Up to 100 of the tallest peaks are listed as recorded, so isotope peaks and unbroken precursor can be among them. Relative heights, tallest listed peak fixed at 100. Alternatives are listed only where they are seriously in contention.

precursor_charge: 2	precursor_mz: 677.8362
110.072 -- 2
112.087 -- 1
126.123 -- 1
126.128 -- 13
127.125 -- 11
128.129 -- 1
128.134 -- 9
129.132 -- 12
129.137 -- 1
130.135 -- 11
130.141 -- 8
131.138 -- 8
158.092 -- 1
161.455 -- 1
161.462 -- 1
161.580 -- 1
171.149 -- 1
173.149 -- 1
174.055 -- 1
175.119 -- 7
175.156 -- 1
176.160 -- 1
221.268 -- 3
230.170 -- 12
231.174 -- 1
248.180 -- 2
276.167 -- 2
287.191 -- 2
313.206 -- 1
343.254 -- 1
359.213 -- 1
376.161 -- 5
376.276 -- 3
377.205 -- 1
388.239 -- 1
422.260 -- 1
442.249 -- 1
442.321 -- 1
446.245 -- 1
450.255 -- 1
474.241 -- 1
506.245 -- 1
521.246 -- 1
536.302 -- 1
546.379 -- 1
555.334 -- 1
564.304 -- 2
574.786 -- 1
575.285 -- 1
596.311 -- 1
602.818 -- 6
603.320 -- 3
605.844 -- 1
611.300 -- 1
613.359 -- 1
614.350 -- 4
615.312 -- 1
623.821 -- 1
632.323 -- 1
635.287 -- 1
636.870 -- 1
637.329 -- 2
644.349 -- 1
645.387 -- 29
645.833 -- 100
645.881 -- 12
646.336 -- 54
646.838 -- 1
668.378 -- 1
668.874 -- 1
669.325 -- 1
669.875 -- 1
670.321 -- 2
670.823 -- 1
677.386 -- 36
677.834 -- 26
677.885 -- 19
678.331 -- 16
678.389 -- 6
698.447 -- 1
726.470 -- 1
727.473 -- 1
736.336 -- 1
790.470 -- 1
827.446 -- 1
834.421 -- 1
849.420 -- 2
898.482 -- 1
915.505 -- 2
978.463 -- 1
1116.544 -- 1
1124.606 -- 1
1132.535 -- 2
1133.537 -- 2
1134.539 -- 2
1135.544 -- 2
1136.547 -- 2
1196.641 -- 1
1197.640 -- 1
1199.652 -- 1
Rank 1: (tmt)-M(ox)ELTNGAW(diox)R
Confidence: 40%
Next best: another sequence or form (prob. 60%)
Measured neutral mass: 1353.658 Da
Peak labels: imm(R-17) 112.087; reporter ion 126.123; reporter ion 126.128; reporter ion 127.125; reporter ion 128.129; reporter ion 128.134; reporter ion 129.132; reporter ion 129.137; reporter ion 130.135; reporter ion 130.141; reporter ion 131.138; y1-17 158.092; y1 175.119; tag ion 230.170; tag ion isotope 231.174; y2-17 376.161; b1 377.205; b2-64 442.249; b2 506.245; y4 521.246; b3-64 555.334; y5 635.287; p-64^2+ 645.833; p-64^2+ isotope 646.336; p-64^2+ 2nd isotope 646.838; p-17^2+ 669.325; p^2+ 677.834; p^2+ isotope 678.331; y6 736.336; b6-64 827.446; b5 834.421; y7 849.420; b7-64 898.482; y8 978.463

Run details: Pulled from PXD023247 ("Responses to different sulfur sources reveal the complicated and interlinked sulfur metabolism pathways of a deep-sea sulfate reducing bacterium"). The specimen is from Oceanidesulfovibrio marinus. Sample conditions: run type: fraction series; strain: CS1; material: cells. Protease for the digest: trypsin. Instrument: Q Exactive Plus; fragmentation: HCD.